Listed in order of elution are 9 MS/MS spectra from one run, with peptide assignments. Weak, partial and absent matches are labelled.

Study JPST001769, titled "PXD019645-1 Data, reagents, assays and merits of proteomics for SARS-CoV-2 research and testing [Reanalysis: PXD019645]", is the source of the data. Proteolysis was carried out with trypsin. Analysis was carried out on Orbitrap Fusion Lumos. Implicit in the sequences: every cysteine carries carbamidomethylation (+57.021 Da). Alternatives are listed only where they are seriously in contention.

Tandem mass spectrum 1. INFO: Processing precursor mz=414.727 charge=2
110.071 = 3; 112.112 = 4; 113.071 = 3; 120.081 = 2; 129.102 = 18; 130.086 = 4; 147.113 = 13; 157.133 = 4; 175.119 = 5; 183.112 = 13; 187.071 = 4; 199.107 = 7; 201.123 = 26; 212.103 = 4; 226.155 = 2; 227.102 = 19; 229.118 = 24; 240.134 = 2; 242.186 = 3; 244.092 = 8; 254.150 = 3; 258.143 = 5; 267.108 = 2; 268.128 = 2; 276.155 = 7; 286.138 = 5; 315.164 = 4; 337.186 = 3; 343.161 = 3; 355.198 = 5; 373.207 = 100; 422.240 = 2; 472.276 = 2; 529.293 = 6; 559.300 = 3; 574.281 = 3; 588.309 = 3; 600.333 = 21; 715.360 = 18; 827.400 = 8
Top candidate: LDAGVPEK (99%)
PTMs: none
Peak assignments:
y1: 147.113
y2: 276.155
y3: 373.207
y4: 472.276
y5: 529.293
y6: 600.333
y7: 715.360
b2: 229.118
y1-H2O: 129.102
y1-NH3: 130.086
y2-H2O: 258.143
y3-H2O: 355.198
a2: 201.123
internal-DA: 187.071
internal-PE-CO: 199.107
internal-PE: 227.102
internal-DAG: 244.092
internal-GVP: 254.150
internal-DAGV: 343.161

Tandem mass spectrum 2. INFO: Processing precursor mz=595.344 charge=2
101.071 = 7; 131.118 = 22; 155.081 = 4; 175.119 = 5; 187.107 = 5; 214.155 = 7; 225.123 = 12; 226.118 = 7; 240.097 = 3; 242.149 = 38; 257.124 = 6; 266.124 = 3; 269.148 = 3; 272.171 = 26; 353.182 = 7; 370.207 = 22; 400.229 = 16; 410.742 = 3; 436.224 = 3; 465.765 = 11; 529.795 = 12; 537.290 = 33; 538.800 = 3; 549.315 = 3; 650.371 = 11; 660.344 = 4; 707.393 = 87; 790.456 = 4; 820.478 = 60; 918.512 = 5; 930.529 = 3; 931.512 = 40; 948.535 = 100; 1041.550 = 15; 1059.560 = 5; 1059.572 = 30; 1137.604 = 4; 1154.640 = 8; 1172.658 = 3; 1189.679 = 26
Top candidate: LQQLGLHQPR (99%)
PTMs: none
Peak assignments:
y1: 175.119
y2: 272.171
y3: 400.229
y4: 537.290
y5: 650.371
y6: 707.393
y7: 820.478
y7++: 410.742
y8: 948.535
y9++: 538.800
b2: 242.149
b3: 370.207
b7: 790.456
b8: 918.512
y8-NH3: 931.512
y9-NH3: 1059.572
b2-NH3: 225.123
b3-NH3: 353.182
a2: 214.155
precursor: 1189.679
internal-QP: 226.118
internal-QQ: 257.124
internal-HQ: 266.124
immonium Q: 101.071

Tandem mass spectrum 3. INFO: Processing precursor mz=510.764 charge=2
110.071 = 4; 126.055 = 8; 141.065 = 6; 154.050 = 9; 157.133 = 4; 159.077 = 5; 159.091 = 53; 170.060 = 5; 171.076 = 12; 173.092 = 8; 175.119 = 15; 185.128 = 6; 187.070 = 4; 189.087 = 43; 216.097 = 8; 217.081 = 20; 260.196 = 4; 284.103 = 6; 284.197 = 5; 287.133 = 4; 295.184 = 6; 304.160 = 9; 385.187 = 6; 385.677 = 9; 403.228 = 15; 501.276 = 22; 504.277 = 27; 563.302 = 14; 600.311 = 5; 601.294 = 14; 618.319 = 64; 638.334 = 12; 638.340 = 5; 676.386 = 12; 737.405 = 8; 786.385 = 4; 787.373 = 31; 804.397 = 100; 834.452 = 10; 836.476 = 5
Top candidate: ADGTISSEIK (90%)
PTMs: none
Peak assignments:
y2: 260.196
y5: 563.302
y6: 676.386
y8: 834.452
b2: 187.070
a2: 159.077
a3: 216.097

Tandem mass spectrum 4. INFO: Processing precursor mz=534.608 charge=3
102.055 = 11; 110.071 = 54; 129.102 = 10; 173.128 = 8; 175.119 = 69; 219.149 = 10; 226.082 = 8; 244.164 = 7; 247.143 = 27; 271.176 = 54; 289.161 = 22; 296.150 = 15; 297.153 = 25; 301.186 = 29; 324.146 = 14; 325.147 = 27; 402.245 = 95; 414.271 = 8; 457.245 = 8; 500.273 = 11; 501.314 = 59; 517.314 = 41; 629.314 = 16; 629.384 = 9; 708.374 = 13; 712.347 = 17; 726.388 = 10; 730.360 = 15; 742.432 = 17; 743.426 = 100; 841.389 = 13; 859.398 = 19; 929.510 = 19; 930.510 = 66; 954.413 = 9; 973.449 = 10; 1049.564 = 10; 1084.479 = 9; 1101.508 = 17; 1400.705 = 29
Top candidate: KEELETENQVLNR (99%)
PTMs: none
Peak assignments:
y1: 175.119
y2: 289.161
y3: 402.245
y4: 501.314
y6: 743.426
b4: 500.273
b5: 629.314
b6: 730.360
b7: 859.398
b8: 973.449
b9: 1101.508
y6-NH3: 726.388
b6-H2O: 712.347
b7-H2O: 841.389
b9-NH3: 1084.479
immonium E: 102.055

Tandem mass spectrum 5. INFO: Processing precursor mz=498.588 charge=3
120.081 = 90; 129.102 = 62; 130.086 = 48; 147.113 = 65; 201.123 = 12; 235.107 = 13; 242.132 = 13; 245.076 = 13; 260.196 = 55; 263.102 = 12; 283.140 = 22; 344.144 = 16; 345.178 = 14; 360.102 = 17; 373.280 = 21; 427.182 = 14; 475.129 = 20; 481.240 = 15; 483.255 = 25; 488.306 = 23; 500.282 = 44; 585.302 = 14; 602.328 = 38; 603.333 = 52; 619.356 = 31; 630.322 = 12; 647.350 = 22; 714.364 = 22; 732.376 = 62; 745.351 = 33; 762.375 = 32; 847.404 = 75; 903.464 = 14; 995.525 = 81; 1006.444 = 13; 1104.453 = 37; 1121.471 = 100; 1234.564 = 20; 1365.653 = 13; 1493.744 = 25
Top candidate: KKQDFDEDDILK (99%)
PTMs: none
Peak assignments:
y1: 147.113
y2: 260.196
y3: 373.280
y4: 488.306
y5: 603.333
y6: 732.376
y7: 847.404
y11: 1365.653
b2++: 129.102
b4: 500.282
b5: 647.350
b6: 762.375
b8: 1006.444
b9: 1121.471
b10: 1234.564
y1-NH3: 130.086
y6-H2O: 714.364
b4-NH3: 483.255
b4-NH3++: 242.132
b5-NH3: 630.322
b6-NH3: 745.351
b9-NH3: 1104.453
a5: 619.356
precursor: 1493.744
internal-DF-CO: 235.107
internal-DE: 245.076
internal-DF: 263.102
internal-DDI: 344.144
internal-DED: 360.102
internal-DEDD: 475.129
immonium F: 120.081

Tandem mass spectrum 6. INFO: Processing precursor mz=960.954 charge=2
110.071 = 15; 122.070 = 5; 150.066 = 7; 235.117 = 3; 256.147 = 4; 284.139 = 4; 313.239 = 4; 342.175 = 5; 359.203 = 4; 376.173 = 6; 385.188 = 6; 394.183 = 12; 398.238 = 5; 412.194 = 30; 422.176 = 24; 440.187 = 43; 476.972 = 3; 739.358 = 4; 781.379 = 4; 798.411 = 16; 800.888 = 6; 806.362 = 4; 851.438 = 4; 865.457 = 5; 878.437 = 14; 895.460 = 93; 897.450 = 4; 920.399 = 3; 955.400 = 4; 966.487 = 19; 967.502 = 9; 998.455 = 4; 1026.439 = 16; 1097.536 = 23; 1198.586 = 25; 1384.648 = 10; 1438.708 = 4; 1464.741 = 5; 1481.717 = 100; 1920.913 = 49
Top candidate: GTGSHPWTMAPPPGSTPSR (90%)
PTMs: none
Peak assignments:
y3: 359.203
y8: 798.411
y9: 895.460
y10: 966.487
y11: 1097.536
y12: 1198.586
y13: 1384.648
y14: 1481.717
b5: 440.187
b9: 955.400
b10: 1026.439
y3-NH3: 342.175
y8-NH3: 781.379
y9-NH3: 878.437
y15-H2O++: 800.888
b5-H2O: 422.176
b8-H2O: 806.362
a5: 412.194
internal-HP: 235.117
internal-PW: 284.139
internal-PWT: 385.188
immonium H: 110.071

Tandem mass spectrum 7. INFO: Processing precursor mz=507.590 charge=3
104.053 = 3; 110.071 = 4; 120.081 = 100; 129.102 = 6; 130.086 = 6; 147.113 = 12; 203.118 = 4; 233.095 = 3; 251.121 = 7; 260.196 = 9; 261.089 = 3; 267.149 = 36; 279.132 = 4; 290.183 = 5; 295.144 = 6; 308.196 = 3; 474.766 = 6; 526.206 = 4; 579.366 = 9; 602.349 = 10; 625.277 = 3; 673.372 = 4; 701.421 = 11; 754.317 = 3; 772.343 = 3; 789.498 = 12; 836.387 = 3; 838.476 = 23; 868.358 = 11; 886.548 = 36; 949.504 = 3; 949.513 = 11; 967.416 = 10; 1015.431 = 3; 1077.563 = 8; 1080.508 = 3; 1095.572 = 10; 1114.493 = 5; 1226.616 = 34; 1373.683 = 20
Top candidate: FFMEQHVENVLK (50%); or FFMEQHVENVIK (50%)
Peak assignments, assuming the first:
y1: 147.113
y2: 260.196
y5: 602.349
y6: 701.421
y7: 838.476
y9: 1095.572
y10: 1226.616
y11: 1373.683
b2: 295.144
y1-H2O: 129.102
y1-NH3: 130.086
y8-NH3: 949.513
y8-H2O++: 474.766
y9-H2O: 1077.563
a2: 267.149
internal-ME-CO: 233.095
internal-ME: 261.089
internal-MEQH: 526.206
immonium M: 104.053
immonium H: 110.071
immonium F: 120.081

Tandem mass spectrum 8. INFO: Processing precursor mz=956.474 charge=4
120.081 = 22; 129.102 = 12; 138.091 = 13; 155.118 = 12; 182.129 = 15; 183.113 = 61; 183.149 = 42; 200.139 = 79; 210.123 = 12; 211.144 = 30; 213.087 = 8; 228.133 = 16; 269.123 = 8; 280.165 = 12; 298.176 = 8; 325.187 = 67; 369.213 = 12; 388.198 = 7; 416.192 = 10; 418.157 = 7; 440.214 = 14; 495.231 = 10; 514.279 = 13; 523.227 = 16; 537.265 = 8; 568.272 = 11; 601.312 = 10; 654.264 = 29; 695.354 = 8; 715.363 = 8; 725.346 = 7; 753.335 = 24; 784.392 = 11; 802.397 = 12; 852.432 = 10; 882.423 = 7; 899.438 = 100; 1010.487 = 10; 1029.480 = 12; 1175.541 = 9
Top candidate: QVPLNPDLNQTKPGNFPSLAVSSNEFEPSNSHMVK (90%)
PTMs: none
Peak assignments:
y4: 514.279
y5: 601.312
y6: 715.363
y8: 899.438
y10: 1175.541
y13++: 753.335
b2: 228.133
b3: 325.187
y1-H2O: 129.102
y8-NH3: 882.423
b2-H2O: 210.123
a2: 200.139
internal-PL-CO: 183.149
internal-PL: 211.144
internal-PD: 213.087
internal-PGN: 269.123
internal-PSL-H2O: 280.165
internal-PSL: 298.176
internal-PSLA: 369.213
internal-PGNF: 416.192
internal-SSNE: 418.157
internal-LNPD: 440.214
internal-PSNSH: 523.227
internal-PLNPD: 537.265
internal-PDLNQ: 568.272
internal-PSNSHM: 654.264
immonium F: 120.081

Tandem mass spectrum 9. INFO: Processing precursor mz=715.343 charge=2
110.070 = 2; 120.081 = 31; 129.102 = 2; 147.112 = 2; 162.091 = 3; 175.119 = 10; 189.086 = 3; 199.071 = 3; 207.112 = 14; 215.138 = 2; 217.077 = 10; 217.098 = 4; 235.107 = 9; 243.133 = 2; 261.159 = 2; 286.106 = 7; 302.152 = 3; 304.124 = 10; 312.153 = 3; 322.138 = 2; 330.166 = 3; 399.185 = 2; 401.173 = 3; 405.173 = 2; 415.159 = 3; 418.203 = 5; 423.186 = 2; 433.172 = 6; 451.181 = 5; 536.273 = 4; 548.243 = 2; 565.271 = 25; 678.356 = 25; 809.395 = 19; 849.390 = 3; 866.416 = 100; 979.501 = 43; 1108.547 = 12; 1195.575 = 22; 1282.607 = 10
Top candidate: FSSELGMIFNER (99%)
PTMs: none
Peak assignments:
y1: 175.119
y3: 418.203
y4: 565.271
y5: 678.356
y6: 809.395
y7: 866.416
y8: 979.501
y9: 1108.547
y10: 1195.575
y11: 1282.607
b2: 235.107
b3: 322.138
b4: 451.181
y3-NH3: 401.173
y4-NH3: 548.243
y7-NH3: 849.390
b2-H2O: 217.098
b4-H2O: 433.172
a2: 207.112
a4: 423.186
internal-EL-CO: 215.138
internal-EL: 243.133
internal-IF: 261.159
internal-LGM: 302.152
internal-SEL-H2O: 312.153
internal-SEL: 330.166
immonium F: 120.081